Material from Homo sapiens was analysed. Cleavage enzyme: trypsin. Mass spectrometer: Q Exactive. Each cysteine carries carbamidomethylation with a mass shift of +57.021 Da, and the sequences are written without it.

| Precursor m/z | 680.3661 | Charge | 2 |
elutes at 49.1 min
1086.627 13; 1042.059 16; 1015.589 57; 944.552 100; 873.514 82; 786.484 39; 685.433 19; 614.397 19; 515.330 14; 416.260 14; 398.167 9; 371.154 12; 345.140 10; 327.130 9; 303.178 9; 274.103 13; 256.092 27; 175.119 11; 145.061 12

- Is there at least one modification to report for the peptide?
  Nope.

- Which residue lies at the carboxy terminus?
  Arginine (R)

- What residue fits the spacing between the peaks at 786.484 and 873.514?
  The gap comes to 87.030. The residue that fits is serine (S), residue mass 87.032.

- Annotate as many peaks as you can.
  175.12: y1 | 303.18: y3 | 416.26: y4 | 515.33: y5 | 614.40: y6 | 685.43: y7 | 786.48: y8 | 873.51: y9 | 944.55: y10 | 1015.59: y11 | 1086.63: y12 | 145.06: b2 | 274.10: b3 | 345.14: b4 | 256.09: b3-18 | 327.13: b4-18 | 398.17: b5-18

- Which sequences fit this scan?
  GSEAAASTAVVIAGR (secure)

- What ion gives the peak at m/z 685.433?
  The peak at m/z 685.433 belongs to y7, i.e. the last 7 residues (AVVIAGR), charge 1+.

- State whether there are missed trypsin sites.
  None were missed.

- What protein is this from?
  Antithrombin-III (SERPINC1, P01008), residues 411 to 425.